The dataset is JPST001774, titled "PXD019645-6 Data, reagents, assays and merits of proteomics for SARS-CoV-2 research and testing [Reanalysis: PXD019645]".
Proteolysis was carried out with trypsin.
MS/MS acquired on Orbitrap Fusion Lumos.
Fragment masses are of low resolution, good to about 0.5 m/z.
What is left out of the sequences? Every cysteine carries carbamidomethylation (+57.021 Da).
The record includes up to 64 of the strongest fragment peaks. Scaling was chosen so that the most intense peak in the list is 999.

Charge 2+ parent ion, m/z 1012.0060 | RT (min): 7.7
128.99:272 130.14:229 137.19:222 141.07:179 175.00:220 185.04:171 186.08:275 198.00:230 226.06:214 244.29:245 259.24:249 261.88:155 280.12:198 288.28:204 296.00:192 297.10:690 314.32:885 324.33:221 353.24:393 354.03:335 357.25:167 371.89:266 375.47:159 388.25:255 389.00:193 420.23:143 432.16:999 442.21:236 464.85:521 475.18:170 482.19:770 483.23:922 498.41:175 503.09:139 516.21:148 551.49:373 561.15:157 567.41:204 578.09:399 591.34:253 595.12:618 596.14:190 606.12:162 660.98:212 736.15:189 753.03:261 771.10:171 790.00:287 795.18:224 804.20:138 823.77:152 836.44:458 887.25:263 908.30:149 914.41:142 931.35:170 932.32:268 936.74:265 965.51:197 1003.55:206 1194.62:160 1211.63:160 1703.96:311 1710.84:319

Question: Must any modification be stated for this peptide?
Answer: The answer is no.

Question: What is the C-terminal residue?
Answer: Arginine (R).

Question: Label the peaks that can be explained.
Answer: 175.00 [y1]; 288.28 [y2]; 375.47 [y3]; 432.16 [y4]; 561.15 [y5]; 836.44 [y7]; 483.23 [y9++]; 1211.63 [y11]; 186.08 [b2]; 314.32 [b3]; 357.25 [y3-H2O]; 1194.62 [y11-NH3]; 296.00 [b3-H2O]; 297.10 [b3-NH3]; 353.24 [b4-H2O]; 482.19 [b5-NH3]

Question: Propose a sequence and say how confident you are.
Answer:
1. QGQGQLVTCSGAFKEGSLR	very high, 99%

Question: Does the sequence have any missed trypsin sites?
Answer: 1; cleavage was missed after K14.